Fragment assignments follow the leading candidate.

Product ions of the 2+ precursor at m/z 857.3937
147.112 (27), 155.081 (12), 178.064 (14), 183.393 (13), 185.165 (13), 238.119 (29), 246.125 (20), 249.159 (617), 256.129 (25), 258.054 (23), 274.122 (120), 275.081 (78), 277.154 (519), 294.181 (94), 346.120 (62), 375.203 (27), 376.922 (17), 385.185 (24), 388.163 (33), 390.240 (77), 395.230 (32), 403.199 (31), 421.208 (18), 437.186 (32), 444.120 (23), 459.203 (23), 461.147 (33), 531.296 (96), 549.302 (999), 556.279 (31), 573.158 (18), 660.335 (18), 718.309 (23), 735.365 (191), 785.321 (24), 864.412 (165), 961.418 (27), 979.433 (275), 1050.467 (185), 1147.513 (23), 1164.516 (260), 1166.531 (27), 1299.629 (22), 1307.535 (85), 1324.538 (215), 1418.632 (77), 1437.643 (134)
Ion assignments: 147.112 y1 +K | 294.181 y2 +F | 395.230 y3 +T | 549.302 y5 +PG | 735.365 y7 +GE | 864.412 y8 +E | 1050.467 y10 +AD | 1164.516 y11 +N | 1324.538 y12 +C[+57.0215] | 1437.643 y13 +L | 277.154 b2 +YL | 390.240 b3 +L | 979.433 b8 | 531.296 y5-H2O | 660.335 y6-H2O | 1307.535 y12-NH3 | 961.418 b8-H2O | 249.159 a2 | 155.081 int. PG | 238.119 int. PGT-H2O | 246.125 int. LC[+57.0215]-CO | 256.129 int. PGT | 274.122 int. LC[+57.0215] | 275.081 int. C[+57.0215]N | 346.120 int. C[+57.0215]NA | 388.163 int. LC[+57.0215]N | 403.199 int. PGTF | 459.203 int. LC[+57.0215]NA | 461.147 int. C[+57.0215]NAD
Best match: YLLC[+57.0215]NADEGEPGTFK
Reliability: secure, 99%
Modifications: carbamidomethylation on C4 | Chemical formula: C75H112N18O26S | Precursor error: +0.7 ppm | Bonds covered: 10 of 14 | Observed mass: 1712.773 Da

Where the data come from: Experimental condition: organism: Bdellovibrio bacteriovorus; material: cells; extract: whole cell extract; method: Q Exactive, HCD, 120 min gradient. Proteins were digested with trypsin. Fragmentation = HCD.